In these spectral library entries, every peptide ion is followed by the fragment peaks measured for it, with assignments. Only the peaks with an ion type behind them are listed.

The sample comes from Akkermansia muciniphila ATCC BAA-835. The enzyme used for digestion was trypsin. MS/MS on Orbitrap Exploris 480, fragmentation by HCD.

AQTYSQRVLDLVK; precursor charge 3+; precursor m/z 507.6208
101.071 39 Q immonium
101.108 17 K immonium
129.102 285 y1-H2O+
129.114 19 R immonium
130.086 218 y1-NH3+
136.076 95 Y immonium
147.113 447 y1+
172.109 43 a2+
183.076 309 b2-NH3+
185.165 33 internal VL-CO
200.103 298 b2+
213.161 16 internal VL
228.171 18 y2-H2O+
237.124 104 internal TY-CO
246.182 147 y2+
265.120 43 internal TY
284.124 18 b3-NH3+
301.152 44 b3+
359.265 180 y3+
474.296 63 y4+
485.806 39 y8++
501.944 19 precursor-NH3+++
529.324 203 y9++
572.798 18 b10-H2O++
587.383 28 y5+
610.855 253 y10++
652.371 45 y11-H2O++
661.378 999 y11++
686.441 18 y6+
716.410 48 y12-H2O++
716.893 263 y12-NH3++
725.413 49 y12++
1040.622 20 y9-NH3+
1057.634 52 y9+
Assignment confidence: secure

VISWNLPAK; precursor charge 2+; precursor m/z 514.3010
129.102 91 y1-H2O+
130.086 17 y1-NH3+
141.102 17 internal PA-CO
147.113 55 y1+
159.092 20 W immonium
169.097 16 internal PA
183.150 48 internal LP-CO
185.165 773 a2+
200.140 19 y2-H2O+
201.123 42 y2-NH3+
211.144 31 internal LP
213.160 182 b2+
218.150 30 y2+
228.135 11 internal NL
246.125 38 internal SW-CO
274.119 81 internal SW
282.181 11 b3-H2O+
297.193 32 y3-H2O+
300.192 14 b3+
301.128 16 internal WN
315.203 479 y3+
388.161 135 internal SWN
428.288 65 y4+
501.247 68 internal ISWN
525.309 15 y5-NH3+
542.330 108 y5+
728.410 107 y6+
797.435 19 y7-H2O+
798.416 22 y7-NH3+
815.442 999 y7+
910.513 14 y8-H2O+
928.527 100 y8+
Assignment confidence: secure

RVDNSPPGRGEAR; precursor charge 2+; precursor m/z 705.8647
157.108 20 y1-H2O+
175.120 32 y1+
246.156 65 y2+
363.187 19 y7-NH3++
371.204 137 b3+
432.221 20 y4+
485.244 24 b4+
520.764 13 y10++
572.279 28 b5+
583.289 29 b11++
618.809 60 b12++
627.813 602 y12++
696.858 778 precursor-H2O++
697.353 999 precursor-NH3++
839.448 26 y8+
926.474 15 y9+
979.508 11 b9+
1023.501 28 y10-NH3+
1040.524 92 y10+
1165.568 35 b11+
1236.599 17 b12+
1254.629 18 y12+
Assignment confidence: secure